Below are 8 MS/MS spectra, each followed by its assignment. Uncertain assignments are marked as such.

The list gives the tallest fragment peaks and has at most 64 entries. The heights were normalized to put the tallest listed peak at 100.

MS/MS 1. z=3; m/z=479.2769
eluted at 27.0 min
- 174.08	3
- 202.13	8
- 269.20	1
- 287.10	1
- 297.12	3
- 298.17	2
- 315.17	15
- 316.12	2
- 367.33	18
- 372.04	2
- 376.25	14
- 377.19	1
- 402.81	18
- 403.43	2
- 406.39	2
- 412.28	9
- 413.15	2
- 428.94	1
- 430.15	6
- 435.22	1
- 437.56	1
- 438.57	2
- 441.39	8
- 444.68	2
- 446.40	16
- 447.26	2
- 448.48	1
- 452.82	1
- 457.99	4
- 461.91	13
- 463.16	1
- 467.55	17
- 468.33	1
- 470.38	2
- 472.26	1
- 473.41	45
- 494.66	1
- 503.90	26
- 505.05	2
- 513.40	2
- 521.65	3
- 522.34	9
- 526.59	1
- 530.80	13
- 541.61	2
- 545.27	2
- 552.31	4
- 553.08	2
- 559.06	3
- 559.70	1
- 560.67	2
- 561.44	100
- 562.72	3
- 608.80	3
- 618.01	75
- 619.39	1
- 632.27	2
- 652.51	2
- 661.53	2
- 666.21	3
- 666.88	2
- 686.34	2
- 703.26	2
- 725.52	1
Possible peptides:
  NSLDDSAK(+229.16)K(+229.16) [secure]
Monoisotopic mass: 1434.8084 Da
Share of listed intensity explained: 75%
Bond coverage: 7 of 8
Species: Homo sapiens
Fragment assignments:
a2+: 174.08
b2+: 202.13
b3-H2O+: 297.12
b3+: 315.17
y2++: 367.33
y1+: 376.25
y1+ 13C: 377.19
y3++: 402.81
y7+++ or b4-H2O+: 412.28
b4+: 430.15
y4++: 446.40
precursor-H2O+++: 473.41
y5++: 503.90
b8++: 530.80
b5+: 545.27
y6++: 561.44
y7++: 618.01

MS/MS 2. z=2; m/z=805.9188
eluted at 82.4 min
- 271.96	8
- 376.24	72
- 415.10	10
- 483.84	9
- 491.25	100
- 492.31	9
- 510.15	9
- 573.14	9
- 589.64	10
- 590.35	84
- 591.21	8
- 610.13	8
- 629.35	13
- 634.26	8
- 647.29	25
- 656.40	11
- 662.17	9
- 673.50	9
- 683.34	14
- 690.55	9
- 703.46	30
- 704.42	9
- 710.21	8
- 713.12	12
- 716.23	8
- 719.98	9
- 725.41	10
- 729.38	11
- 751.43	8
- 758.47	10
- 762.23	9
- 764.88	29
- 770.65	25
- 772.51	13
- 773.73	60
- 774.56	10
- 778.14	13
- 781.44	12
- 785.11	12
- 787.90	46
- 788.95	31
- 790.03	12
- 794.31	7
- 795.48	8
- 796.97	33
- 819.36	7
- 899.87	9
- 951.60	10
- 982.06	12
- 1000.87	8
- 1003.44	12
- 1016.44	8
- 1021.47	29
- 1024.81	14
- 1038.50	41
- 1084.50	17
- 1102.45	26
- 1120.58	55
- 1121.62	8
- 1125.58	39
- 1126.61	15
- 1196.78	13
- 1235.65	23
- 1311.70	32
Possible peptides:
  IWDASSM(+15.99)TLVDK(+229.16) [secure]
Monoisotopic mass: 1609.8224 Da
Share of listed intensity explained: 54%
Bond coverage: 9 of 11
Species: Homo sapiens
Fragment assignments:
y1+: 376.24
b3+: 415.10
y2+: 491.25
y2+ 13C: 492.31
b5+: 573.14
y3+: 590.35
y3+ 13C: 591.21
y10++: 656.40
y4+: 703.46
y4+ 13C: 704.42
precursor-H2O++: 796.97
y6+: 951.60
b9-H2O+: 1003.44
b9+: 1021.47
y7+: 1038.50
b10-H2O+: 1102.45
b10+: 1120.58
b10+ 13C: 1121.62
y8+: 1125.58
y8+ 13C: 1126.61
y9+: 1196.78
b11+: 1235.65
y10+: 1311.70

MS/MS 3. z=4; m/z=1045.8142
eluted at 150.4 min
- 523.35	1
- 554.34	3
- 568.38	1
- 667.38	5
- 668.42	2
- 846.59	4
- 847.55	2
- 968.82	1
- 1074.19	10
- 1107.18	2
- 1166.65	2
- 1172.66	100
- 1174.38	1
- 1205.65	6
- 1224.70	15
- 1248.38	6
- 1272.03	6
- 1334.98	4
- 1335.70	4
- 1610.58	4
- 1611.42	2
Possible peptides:
  AIAIAAGVPVVPGTDAPITSLHEAHEFSNTYGFPIIFK(+229.16) [uncertain]
Fragment assignments:
y2+: 523.35
b7+: 568.38
b8+: 667.38
b8+ 13C: 668.42
y5+: 846.59
y5+ 13C: 847.55
y19-H2O++: 1224.70

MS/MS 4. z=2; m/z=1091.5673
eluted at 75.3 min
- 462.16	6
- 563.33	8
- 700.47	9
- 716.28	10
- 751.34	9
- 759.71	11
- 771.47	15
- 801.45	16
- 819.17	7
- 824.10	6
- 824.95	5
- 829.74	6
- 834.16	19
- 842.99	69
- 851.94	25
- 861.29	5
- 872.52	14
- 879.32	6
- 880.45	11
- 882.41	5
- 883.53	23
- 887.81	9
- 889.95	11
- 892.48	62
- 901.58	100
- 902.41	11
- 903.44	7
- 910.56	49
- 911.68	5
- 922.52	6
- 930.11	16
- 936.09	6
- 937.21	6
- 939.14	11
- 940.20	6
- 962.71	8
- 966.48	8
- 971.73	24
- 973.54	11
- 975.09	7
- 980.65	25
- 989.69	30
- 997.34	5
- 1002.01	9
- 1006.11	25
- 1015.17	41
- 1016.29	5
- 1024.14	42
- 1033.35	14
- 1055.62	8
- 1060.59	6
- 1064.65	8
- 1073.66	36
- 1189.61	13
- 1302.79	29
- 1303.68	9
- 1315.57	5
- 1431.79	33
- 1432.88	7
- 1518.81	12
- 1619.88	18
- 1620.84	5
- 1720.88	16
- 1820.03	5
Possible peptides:
  K(+229.16)ENVATTDTLESTTVGTSV [favoured]
  (+229.16)-KENVATTDTLESTTVGTSV [outside chance]
Species: Homo sapiens
Fragment assignments, taking the likeliest candidate:
y5+: 462.16
y6+: 563.33
b4+: 700.47
y8+: 751.34
b5+: 771.47
b6+: 872.52
y9+: 880.45
b15++: 910.56
b16++: 939.14
b7+: 973.54
b17++: 989.69
a8+: 1060.59
b9+: 1189.61
b10+: 1302.79
b10+ 13C: 1303.68
b11+: 1431.79
b11+ 13C: 1432.88
b12+: 1518.81
b13+: 1619.88
b13+ 13C: 1620.84
b14+: 1720.88
b15+: 1820.03

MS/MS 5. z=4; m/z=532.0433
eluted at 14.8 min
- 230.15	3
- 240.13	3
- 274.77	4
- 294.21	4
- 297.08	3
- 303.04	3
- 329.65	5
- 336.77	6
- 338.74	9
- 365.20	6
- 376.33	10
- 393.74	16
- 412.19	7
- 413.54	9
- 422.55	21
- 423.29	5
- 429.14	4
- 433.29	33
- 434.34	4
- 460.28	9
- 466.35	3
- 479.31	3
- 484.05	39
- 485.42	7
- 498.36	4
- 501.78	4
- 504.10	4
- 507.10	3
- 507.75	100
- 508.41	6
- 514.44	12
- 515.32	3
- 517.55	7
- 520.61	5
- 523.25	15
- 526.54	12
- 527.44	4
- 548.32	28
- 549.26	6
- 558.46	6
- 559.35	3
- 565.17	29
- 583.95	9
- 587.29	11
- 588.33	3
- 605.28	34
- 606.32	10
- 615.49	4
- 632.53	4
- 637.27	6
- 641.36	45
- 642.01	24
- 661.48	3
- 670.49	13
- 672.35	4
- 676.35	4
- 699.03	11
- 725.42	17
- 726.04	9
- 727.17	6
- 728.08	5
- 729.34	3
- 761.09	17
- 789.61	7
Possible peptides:
  K(+229.16)AEGGGGGGRPGAPAAGDGK(+229.16) [probable]
  (+229.16)-KAEGGGGGGRPGAPAAGDGK(+229.16) [outside chance]
Monoisotopic mass: 2124.1442 Da
Share of listed intensity explained: 66%
Bond coverage: 12 of 19
Species: Homo sapiens
Fragment assignments, taking the likeliest candidate:
y5++: 338.74
y1+: 376.33
b7++: 393.74
y2+: 433.29
y2+ 13C: 434.34
b15+++: 484.05
b16+++: 507.75
y3+: 548.32
y3+ 13C: 549.26
b3+: 558.46
b18+++: 565.17
y4-H2O+ or a4+: 587.29
y4+: 605.28
y4+ 13C: 606.32
b4+: 615.49
b13++: 641.36
y12++: 642.01
y13++: 670.49
b5+: 672.35
y5+: 676.35
y14++: 699.03
b15++: 725.42
b16++: 761.09

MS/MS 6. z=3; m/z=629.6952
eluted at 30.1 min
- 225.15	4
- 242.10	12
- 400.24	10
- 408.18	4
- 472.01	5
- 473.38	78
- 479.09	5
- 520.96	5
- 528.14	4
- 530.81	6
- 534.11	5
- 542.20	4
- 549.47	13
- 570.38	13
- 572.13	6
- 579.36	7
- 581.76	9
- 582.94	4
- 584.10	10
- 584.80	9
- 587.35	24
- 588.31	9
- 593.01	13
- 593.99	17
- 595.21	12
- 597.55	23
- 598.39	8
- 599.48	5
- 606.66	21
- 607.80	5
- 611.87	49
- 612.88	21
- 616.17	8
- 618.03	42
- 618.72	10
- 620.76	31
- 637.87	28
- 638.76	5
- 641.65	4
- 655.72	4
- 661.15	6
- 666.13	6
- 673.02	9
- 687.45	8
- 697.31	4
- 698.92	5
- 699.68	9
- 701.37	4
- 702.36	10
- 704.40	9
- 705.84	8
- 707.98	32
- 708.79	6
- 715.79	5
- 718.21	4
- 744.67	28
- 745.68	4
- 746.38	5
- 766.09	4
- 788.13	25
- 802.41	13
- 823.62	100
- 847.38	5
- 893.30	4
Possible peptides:
  LQASNVTNK(+229.16)NDPK(+229.16) [secure]
Monoisotopic mass: 1886.0627 Da
Share of listed intensity explained: 47%
Bond coverage: 9 of 12
Species: Homo sapiens
Fragment assignments:
b2-NH3+: 225.15
b2+: 242.10
b4+: 400.24
y2+: 473.38
y11+++: 549.47
y3-H2O+: 570.38
b9-NH3++ or b9-H2O++: 584.80
y6++: 587.35
y3+: 588.31
y7++: 637.87
y8++: 687.45
b7-NH3+: 697.31
y4+: 702.36
b11++: 707.98
y9++: 744.67
y10++: 788.13
y11++: 823.62

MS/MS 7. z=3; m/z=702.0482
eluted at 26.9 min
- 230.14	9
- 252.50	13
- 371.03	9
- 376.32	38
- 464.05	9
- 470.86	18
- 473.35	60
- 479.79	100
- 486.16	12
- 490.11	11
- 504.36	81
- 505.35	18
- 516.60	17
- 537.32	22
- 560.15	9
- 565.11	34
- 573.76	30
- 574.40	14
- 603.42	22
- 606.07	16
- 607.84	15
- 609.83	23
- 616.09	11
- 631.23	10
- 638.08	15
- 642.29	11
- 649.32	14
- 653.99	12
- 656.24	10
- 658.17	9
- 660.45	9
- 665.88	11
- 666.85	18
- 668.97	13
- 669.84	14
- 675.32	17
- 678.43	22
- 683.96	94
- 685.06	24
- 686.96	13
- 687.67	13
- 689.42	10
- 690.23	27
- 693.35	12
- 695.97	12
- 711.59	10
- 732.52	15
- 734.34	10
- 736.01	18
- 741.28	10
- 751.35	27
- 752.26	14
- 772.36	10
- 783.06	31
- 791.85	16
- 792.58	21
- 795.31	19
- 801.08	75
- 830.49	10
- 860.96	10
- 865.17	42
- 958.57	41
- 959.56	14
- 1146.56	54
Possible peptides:
  SK(+229.16)APASSSSNPEEVQK(+229.16) [secure]
Monoisotopic mass: 2103.1214 Da
Share of listed intensity explained: 45%
Bond coverage: 6 of 15
Species: Homo sapiens
Fragment assignments:
y1+: 376.32
b8++: 473.35
y6++: 479.79
y2+: 504.36
y2+ 13C: 505.35
b10++: 573.76
y3+: 603.42
b12++: 686.96
y4+: 732.52
b13++: 751.35
b14++: 801.08
y14++ or a7+: 830.49
b15++: 865.17
y6+: 958.57
y6+ 13C: 959.56
b10+: 1146.56

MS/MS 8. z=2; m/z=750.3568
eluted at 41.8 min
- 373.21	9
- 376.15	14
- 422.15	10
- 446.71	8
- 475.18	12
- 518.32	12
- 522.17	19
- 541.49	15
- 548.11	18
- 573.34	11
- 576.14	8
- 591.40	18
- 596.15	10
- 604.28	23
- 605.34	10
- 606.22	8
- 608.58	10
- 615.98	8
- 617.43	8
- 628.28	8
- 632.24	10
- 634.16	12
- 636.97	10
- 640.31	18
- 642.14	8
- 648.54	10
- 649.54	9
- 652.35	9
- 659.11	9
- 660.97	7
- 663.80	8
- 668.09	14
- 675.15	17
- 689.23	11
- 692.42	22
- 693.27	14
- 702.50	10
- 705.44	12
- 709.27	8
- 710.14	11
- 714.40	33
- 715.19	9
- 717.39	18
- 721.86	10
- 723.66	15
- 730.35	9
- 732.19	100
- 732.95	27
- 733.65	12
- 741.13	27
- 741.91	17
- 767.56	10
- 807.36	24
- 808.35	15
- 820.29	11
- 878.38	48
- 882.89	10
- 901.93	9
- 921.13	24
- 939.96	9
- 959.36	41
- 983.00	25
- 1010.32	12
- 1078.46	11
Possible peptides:
  YEESLADSDNK(+229.16) [secure]
Monoisotopic mass: 1498.6990 Da
Share of listed intensity explained: 18%
Bond coverage: 7 of 10
Species: Homo sapiens
Fragment assignments:
y1+: 376.15
b3+: 422.15
y9++ or b5-H2O+: 604.28
y3+: 605.34
y4+: 692.42
y5+: 807.36
y6+: 878.38
b9+: 1010.32
y8+: 1078.46

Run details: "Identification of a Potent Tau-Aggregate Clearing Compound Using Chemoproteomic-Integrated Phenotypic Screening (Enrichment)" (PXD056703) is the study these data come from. The sample analysed here came from Homo sapiens. Proteins were digested with trypsin. Fragmentation by CID; spectra measured on Orbitrap Fusion Lumos. MS2 resolution: low (0.5 m/z tolerance).